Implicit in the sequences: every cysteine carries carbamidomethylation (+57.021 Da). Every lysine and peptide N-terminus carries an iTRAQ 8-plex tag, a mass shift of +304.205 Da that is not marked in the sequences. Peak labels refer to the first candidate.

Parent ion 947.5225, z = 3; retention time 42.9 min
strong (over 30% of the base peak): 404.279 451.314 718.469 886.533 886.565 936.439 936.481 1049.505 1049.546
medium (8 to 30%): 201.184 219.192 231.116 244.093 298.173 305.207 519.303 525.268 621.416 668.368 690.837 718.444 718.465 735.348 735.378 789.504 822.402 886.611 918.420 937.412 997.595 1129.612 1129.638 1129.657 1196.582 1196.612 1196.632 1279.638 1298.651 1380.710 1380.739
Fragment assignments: 451.314 [y(1) +K]; 621.416 [y(3) +GL]; 718.469 [y(4) +P]; 789.504 [y(5) +A]; 886.565 [y(6) +P]; 1129.657 [y(8) +NE]; 404.279 [b(1) +V]; 519.303 [b(2) +D]; 735.378 [b(4) +TD]; 822.402 [b(5) +S]; 936.439 [b(6) +N]; 1049.546 [b(7) +L]; 1196.612 [b(8) +F]; 997.595 [y(7)-H2O]; 1279.638 [b(9)-H2O]; 1380.710 [b(10)-H2O]
First choice: VDTDSNLFTTITVNEPAPGLK - 99%
Mods: only the fixed ones
Molecular formula: C112[13C]14H206N30[15N]2O41
Calculated mass: 2839.5429 Da
Error: +1.0 ppm
Bond coverage: 13 of 20
From protein: Mitochondrial outer membrane protein porin (Ahy_A10g047731, A0A445B3G3)
Species: Arachis hypogaea
Order not shown by the fragments: T3-D4, T9-V13, N14-E15, G19-L20

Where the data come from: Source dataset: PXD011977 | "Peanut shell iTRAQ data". Biological source: Arachis hypogaea. Experimental condition: run type: fraction series; material: shell; extract: high-pH reversed-phase peptide fraction; itraq channels: mixed treatment conditions. The peptides result from digestion with trypsin. The instrument used was TripleTOF 5600.